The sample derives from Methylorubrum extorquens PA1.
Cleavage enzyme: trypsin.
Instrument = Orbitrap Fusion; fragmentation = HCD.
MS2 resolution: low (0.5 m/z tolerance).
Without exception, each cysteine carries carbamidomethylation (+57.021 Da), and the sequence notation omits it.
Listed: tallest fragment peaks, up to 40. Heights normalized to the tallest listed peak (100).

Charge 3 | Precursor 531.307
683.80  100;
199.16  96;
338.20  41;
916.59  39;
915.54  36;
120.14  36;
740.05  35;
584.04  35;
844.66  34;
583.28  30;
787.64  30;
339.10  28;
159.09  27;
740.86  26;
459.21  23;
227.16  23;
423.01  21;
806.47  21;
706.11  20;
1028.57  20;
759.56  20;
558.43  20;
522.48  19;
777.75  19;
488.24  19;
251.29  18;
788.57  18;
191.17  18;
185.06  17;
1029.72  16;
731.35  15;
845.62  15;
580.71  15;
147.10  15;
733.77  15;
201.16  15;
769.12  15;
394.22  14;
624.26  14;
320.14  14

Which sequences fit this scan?
LLAEHLAGPLTDLTK
Confidence: high, 99%

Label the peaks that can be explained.
  147.10 y1
  199.16 a2
  227.16 b2
  394.22 y7++ or b8-H2O++
  423.01 y8++
  459.21 y4-NH3
  583.28 y11++
  683.80 y13++
  740.05 y14++
  844.66 y8
  845.62 y8 iso1
  915.54 y9
  1028.57 y10
  1029.72 y10 iso1

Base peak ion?
m/z 683.80 is assigned as y13++, that is, the last 13 residues (AEHLAGPLTDLTK), charge 2+.

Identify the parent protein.
DNA mismatch repair protein MutS (mutS, A0AAX3WD35), residues 339 to 353.